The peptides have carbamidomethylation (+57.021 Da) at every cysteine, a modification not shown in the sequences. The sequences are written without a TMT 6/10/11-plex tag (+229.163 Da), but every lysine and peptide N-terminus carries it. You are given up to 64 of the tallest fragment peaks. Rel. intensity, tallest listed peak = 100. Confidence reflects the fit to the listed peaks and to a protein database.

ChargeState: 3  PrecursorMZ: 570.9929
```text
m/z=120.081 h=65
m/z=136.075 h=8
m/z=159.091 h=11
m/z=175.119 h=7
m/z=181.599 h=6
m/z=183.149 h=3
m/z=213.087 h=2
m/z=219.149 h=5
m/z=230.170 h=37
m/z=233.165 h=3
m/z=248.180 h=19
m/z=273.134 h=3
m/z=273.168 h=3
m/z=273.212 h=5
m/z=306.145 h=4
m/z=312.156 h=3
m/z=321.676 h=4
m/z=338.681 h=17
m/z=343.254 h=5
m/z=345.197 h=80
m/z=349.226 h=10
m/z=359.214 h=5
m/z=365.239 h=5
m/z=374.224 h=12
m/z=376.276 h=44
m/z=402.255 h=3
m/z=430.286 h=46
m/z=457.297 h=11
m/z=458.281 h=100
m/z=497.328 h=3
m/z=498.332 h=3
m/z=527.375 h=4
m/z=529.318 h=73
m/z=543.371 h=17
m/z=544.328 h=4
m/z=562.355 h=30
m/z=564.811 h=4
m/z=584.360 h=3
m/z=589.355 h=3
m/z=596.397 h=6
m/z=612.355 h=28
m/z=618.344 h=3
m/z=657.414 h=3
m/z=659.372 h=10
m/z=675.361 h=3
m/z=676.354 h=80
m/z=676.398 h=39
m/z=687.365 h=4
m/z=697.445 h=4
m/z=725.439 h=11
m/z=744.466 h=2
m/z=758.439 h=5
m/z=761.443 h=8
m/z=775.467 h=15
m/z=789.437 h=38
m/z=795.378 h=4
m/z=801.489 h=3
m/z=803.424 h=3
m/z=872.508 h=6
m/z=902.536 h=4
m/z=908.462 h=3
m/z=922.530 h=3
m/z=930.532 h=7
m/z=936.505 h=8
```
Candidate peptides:
  EVAM[Oxidation]IFVNWK - 99%
Modified residues: oxidation on M4
Elemental formula: C75[13C]8H129N15[15N]2O19S
Monoisotopic mass: 1709.9580 Da
Intensity explained: 69%
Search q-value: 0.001
Precursor neutral mass: 1709.957 Da
Interpreted peaks:
F immonium 120.081
W immonium 159.091
intact tag 230.170
y2-NH3(2+) 273.168
b1 359.214
y1 376.276
a2 430.286
b2 458.281
b3 529.318
y2 562.355
b4-CH4SO 612.355
y3-NH3 659.372
b4 676.354
y3 676.398
b5-CH4SO 725.439
y4-NH3 758.439
a5 761.443
y4 775.467
b5 789.437
b6-CH4SO 872.508
y5 922.530
b6 936.505

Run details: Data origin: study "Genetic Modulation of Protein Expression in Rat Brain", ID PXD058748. The sample under study is from Rattus norvegicus. Digestion of the proteins employed trypsin. Peptides were fragmented with HCD and the spectra were recorded on Orbitrap Fusion.